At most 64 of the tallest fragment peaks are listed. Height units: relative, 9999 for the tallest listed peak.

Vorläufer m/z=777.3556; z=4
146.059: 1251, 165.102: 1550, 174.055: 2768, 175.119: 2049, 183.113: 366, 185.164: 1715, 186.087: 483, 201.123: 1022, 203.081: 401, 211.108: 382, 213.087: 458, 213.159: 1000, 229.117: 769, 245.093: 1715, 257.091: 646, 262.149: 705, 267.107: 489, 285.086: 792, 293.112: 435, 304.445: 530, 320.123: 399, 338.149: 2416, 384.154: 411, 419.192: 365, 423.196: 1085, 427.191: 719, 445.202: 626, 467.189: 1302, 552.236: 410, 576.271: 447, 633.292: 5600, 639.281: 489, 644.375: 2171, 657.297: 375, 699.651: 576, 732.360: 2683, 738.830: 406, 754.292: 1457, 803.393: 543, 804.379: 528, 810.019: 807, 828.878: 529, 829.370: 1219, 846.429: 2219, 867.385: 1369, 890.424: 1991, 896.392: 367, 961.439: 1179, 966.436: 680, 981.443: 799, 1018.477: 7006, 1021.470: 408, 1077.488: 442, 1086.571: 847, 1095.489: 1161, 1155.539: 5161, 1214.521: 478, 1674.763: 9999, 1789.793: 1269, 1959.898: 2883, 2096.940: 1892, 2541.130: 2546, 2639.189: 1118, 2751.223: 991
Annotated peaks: 175.119 is y1 | 644.375 is y5 | 846.429 is y7 | 1018.477 is y9 | 1155.539 is y10 | 738.830 is y13^2 | 1674.763 is y15 | 1789.793 is y16 | 1959.898 is y18 | 2096.940 is y19 | 699.651 is y19^3 | 1214.521 is y22^2 | 810.019 is y22^3 | 2541.130 is y23 | 338.149 is b2 | 467.189 is b3 | 828.878 is y15-H2O^2 | 829.370 is y15-NH3^2 | 2751.223 is y25-H2O | 183.113 is internal IS-H2O | 185.164 is internal VI-CO | 201.123 is internal IS | 211.108 is internal EV-H2O | 213.087 is internal DP | 213.159 is internal VI | 229.117 is internal EV | 267.107 is internal EH | 320.123 is internal W[Trp->Kynurenin]E | 419.192 is internal W[Trp->Kynurenin]EV | 423.196 is internal HGID | 657.297 is internal PTGTYH
Assignment: FW[Trp->Kynurenin]EVISDEHGIDPTGTYHGDSDLQLDR
Confidence in the match: 0.90
Elemental formula: C135H196N36O49; Error: -0.6 ppm; Intensity explained: 60%; Bonds covered: 14 of 26; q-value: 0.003

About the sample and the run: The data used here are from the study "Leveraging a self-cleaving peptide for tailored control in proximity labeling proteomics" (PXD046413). Derived from Homo sapiens. Sample details: material: cells; extract: streptavidin pull-down of biotinylated proteins. The digesting enzyme was trypsin. These spectra were measured on Q Exactive HF. Fragment peaks have been charge-reduced to 1+ wherever their charge could be determined.